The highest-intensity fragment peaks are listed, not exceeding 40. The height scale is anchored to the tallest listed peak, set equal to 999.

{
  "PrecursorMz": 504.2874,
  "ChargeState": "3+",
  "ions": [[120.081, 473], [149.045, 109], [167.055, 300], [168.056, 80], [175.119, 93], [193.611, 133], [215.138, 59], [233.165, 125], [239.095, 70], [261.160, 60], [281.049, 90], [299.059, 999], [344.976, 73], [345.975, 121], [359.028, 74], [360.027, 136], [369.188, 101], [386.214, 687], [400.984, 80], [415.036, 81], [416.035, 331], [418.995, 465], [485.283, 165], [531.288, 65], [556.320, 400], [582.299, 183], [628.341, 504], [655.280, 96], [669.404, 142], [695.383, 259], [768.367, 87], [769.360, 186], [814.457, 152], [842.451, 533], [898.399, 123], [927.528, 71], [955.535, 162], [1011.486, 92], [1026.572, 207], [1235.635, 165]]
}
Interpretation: GVRPGDLFLAVPGGR
How sure: almost certain
Alternative assignments: n/a
Mods: none | Theoretical neutral mass: 1509.8416 Da | Precursor mass error: -0.8 ppm | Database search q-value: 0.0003 | From protein: UDP-N-acetylmuramoyl-L-alanyl-D-glutamate--2,6-diaminopimelate ligase (murE, Q59650) | Location: 27-41
Annotation: F immonium (120.081) | y1 (175.119) | y4²⁺ (193.611) | int. LF-CO (233.165) | int. LF (261.160) | y4-NH3 (369.188) | y4 (386.214) | y5 (485.283) | y6 (556.320) | b6 (582.299) | y7 (669.404) | b7 (695.383) | a8 (814.457) | b8 (842.451) | b9 (955.535) | b10 (1026.572)

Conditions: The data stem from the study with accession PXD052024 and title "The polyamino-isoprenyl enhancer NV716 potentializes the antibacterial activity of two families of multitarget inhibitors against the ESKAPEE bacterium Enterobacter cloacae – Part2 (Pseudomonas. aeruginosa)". The sample was prepared from Pseudomonas aeruginosa BWHPSA046. Sample conditions: strain: PAO1; material: total cell lysate; extract: streptavidin enrichment of desthiobiotin-clicked proteins. Digested with trypsin. Recorded on Q Exactive Plus. Fragments with a clear isotope pattern were recalculated as singly charged ions.